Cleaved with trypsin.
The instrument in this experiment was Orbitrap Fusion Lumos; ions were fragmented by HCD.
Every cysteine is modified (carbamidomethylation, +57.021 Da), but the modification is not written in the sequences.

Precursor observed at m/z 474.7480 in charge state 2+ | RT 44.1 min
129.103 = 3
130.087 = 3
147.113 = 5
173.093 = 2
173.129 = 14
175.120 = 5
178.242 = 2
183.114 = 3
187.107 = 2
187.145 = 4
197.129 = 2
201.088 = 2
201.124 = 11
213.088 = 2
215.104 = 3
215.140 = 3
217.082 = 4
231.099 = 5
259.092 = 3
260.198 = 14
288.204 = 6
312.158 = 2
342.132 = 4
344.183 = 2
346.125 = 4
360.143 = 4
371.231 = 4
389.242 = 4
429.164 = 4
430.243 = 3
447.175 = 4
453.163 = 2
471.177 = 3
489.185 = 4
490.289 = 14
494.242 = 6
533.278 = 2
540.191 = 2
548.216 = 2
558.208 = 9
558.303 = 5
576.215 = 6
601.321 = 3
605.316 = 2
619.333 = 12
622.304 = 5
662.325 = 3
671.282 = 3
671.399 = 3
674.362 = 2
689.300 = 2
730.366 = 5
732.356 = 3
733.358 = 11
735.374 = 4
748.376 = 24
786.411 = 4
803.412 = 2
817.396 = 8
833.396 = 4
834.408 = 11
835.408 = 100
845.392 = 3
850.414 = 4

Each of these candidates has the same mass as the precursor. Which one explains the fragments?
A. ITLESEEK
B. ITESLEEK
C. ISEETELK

Option: C; peptide: ISEETELK. Matches among the b and y ions: 3 for A, 5 for B and 9 for C.

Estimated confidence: almost certain
Fragment ions:
147.11	y1+
260.20	y2+
389.24	y3+
490.29	y4+
619.33	y5+
748.38	y6+
835.41	y7+
201.12	b2+
689.30	b6+
129.10	y1-H2O+
130.09	y1-NH3+
371.23	y3-H2O+
601.32	y5-H2O+
730.37	y6-H2O+
817.40	y7-H2O+
183.11	b2-H2O+
312.16	b3-H2O+
173.13	a2+
213.09	internal-ET-H2O
217.08	internal-SE
231.10	internal-ET
259.09	internal-EE
342.13	internal-EET-H2O
344.18	internal-TEL
346.13	internal-SEE
360.14	internal-EET
447.18	internal-SEET
489.19	internal-EETE